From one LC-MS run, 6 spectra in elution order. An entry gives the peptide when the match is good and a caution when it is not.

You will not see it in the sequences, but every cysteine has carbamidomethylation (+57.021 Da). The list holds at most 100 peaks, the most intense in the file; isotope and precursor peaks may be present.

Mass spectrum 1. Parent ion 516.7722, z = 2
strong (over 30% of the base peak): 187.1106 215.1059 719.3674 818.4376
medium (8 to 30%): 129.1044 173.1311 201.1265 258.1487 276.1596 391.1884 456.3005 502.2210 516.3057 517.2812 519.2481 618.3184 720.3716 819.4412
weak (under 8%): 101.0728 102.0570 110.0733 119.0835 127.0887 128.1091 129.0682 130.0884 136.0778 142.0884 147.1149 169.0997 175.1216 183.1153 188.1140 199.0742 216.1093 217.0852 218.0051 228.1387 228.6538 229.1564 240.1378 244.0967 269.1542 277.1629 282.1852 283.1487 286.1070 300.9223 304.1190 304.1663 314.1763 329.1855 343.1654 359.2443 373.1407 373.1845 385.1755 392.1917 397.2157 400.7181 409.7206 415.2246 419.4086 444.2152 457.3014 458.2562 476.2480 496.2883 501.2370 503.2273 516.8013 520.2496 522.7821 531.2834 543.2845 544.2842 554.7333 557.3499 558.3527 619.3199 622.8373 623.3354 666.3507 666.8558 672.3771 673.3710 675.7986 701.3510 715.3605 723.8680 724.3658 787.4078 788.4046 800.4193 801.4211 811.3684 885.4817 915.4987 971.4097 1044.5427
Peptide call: unassigned

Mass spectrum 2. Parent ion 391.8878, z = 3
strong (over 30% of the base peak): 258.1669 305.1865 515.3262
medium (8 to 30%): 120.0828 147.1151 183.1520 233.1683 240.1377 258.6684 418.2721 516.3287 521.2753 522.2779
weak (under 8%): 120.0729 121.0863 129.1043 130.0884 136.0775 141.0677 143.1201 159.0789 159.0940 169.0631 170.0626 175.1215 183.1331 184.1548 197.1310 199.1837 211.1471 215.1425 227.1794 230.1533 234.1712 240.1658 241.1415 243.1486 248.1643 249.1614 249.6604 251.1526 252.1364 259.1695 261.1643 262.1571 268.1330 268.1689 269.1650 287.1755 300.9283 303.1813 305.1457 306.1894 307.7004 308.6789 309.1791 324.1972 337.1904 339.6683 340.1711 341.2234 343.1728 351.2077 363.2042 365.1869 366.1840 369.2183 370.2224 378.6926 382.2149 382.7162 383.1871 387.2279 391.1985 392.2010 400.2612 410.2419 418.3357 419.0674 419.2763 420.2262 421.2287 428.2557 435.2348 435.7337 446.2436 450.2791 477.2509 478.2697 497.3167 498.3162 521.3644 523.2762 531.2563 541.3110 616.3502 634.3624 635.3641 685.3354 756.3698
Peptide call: [-17.0265]-QGSMLKQIGTK (prob. 0.80)
Peak annotations:
m/z 147.1151: y1
m/z 248.1643: y2
m/z 305.1865: y3
m/z 418.2721: y4
m/z 169.0631: b2
m/z 378.6926: b7(2+)
m/z 435.2348: b8(2+)
m/z 129.1043: y1-18
m/z 130.0884: y1-17
m/z 230.1533: y2-18
m/z 287.1755: y3-18
m/z 400.2612: y4-18
m/z 141.0677: a2
m/z 306.1894: y3 iso1
m/z 419.2763: y4 iso1
m/z 435.7337: b8(2+) iso1
Likely co-fragmented peptide: FLTGSTR [z=2] - y1 175.1215, b2 261.1643, y3 363.2042, y4 420.2262, y5 521.2753, y6 634.3624

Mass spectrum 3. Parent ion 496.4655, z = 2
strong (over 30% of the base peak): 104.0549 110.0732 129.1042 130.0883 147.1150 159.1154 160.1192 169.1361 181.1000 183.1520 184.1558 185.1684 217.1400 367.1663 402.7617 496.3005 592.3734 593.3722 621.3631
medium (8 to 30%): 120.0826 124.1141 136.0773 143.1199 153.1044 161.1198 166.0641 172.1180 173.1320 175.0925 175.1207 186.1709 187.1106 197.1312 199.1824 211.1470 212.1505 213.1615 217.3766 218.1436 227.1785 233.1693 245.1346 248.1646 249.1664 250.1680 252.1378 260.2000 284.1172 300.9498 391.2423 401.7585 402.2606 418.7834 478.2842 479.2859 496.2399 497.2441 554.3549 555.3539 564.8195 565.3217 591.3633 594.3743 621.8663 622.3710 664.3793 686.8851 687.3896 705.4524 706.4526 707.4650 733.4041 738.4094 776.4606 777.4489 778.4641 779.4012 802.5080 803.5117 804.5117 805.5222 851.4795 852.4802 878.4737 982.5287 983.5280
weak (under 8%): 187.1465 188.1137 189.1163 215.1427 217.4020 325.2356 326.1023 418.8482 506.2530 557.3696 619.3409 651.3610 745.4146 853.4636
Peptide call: no confident match

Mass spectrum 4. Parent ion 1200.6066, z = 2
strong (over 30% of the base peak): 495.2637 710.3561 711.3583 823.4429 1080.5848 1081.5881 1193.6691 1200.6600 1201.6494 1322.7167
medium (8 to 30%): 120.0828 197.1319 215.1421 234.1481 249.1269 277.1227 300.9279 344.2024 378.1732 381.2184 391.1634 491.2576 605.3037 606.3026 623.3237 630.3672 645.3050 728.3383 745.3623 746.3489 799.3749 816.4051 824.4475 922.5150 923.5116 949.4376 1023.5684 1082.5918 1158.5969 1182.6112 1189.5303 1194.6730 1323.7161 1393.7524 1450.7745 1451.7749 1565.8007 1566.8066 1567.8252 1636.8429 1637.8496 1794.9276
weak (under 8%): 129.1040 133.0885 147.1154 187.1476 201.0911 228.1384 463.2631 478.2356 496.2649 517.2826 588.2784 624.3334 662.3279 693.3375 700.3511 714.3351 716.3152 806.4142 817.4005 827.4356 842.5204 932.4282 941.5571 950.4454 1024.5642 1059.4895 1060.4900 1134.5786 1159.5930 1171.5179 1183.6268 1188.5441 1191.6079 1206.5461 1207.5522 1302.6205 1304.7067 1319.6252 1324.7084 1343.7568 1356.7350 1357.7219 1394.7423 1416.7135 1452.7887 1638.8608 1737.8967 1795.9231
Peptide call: no confident match

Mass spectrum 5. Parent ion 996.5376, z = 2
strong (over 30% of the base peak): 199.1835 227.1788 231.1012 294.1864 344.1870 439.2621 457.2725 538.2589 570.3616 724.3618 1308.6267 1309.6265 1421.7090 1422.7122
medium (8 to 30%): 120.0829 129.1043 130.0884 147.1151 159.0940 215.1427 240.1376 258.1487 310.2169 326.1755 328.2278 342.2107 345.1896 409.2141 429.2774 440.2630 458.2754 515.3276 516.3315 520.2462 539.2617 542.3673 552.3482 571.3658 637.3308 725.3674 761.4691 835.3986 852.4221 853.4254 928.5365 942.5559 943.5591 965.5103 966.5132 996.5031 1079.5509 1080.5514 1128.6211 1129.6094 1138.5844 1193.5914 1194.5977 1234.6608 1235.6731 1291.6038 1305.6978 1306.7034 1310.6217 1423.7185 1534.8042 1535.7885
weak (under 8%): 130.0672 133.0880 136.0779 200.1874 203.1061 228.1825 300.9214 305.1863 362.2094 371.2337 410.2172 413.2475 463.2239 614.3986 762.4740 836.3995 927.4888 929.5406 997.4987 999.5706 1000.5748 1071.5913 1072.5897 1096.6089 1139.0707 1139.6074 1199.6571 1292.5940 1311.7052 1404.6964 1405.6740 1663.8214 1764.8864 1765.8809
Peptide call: none found

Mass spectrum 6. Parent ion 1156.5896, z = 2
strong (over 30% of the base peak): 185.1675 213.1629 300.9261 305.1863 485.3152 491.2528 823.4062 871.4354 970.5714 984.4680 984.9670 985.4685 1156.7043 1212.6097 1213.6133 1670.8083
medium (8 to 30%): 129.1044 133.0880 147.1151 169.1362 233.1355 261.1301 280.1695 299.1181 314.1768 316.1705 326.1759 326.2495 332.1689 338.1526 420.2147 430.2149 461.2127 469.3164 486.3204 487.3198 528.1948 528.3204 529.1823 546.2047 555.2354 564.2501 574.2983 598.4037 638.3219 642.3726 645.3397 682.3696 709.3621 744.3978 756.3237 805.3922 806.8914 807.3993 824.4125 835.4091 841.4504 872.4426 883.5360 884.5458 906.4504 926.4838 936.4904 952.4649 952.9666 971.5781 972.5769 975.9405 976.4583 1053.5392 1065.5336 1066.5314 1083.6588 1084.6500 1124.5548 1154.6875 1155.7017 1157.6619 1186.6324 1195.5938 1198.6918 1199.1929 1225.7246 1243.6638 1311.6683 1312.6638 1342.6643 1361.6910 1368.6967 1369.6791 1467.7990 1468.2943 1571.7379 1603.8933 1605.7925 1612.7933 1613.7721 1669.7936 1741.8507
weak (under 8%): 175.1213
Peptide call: no peptide assigned

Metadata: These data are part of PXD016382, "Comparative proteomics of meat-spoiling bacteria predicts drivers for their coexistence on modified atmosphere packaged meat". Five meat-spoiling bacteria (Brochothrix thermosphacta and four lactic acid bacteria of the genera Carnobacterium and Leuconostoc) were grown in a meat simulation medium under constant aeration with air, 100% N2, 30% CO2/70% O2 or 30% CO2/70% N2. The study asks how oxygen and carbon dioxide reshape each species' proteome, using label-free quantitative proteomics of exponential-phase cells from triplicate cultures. Sample conditions: material: bacterial cells; medium: meat simulation medium; time: exponential growth phase. The proteins had been digested by trypsin. Run on Q Exactive HF-X, fragmented with HCD.